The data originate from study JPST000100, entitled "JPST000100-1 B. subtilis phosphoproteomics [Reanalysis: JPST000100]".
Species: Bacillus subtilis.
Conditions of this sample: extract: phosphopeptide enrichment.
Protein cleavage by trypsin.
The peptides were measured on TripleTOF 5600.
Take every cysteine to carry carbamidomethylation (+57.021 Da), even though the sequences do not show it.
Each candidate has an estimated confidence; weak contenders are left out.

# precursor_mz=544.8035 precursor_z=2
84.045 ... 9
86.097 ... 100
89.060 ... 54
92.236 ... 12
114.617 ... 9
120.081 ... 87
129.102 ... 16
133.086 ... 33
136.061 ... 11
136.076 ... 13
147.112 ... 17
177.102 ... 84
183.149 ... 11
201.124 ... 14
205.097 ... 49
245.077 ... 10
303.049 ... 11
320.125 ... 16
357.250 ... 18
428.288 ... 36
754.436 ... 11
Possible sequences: {"GFDLLDAPIK": 0.99}
Modified residues: none
Elemental formula: C51H81N11O15
Theoretical neutral mass: 1087.5914 Da
Share of listed intensity explained: 68%
Cleavages seen: 5 of 9
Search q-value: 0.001
Precursor neutral mass: 1087.592 Da
Residues whose order the peaks leave open: G1-F2, L4-D6, P8-I9
Identified fragments: y1 = 147.112, y3 = 357.250, y4 = 428.288, b2 = 205.097, b3 = 320.125, y1-18 = 129.102, a2 = 177.102, L/I immonium = 86.097, F immonium = 120.081